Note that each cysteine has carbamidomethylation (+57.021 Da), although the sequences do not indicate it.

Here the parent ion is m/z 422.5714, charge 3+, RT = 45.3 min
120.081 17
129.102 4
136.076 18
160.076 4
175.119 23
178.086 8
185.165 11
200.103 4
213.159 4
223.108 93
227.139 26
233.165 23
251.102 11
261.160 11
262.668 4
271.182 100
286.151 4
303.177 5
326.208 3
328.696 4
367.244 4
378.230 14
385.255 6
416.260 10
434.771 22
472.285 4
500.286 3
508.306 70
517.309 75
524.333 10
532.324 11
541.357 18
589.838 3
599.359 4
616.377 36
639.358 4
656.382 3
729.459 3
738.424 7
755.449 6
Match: SYFIVDPIRR - confident
Formula: C59H92N16O15 | Mass error: -0.3 ppm | Protein: Cilia- and flagella-associated protein 300 (CFAP300, Q9BRQ4) | Position in protein: 243-252 | Protein's organism: Homo sapiens | Measured neutral mass: 1264.692 Da | Stretches of unproven order: P7-R9
Ions assigned: 175.119: y1, 541.357: y4, 271.182: y4++, 656.382: y5, 328.696: y5++, 755.449: y6, 378.230: y6++, 434.771: y7++, 508.306: y8++, 589.838: y9++, 251.102: b2, 524.333: y4-NH3, 262.668: y4-NH3++, 639.358: y5-NH3, 738.424: y6-NH3, 223.108: a2, 185.165: int. IV-CO, 213.159: int. IV, 233.165: int. FI-CO, 261.160: int. FI, 367.244: int. PIR, 120.081: imm F, 136.076: imm Y

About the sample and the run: Species of origin: Homo sapiens. The peptide ions were fragmented by HCD.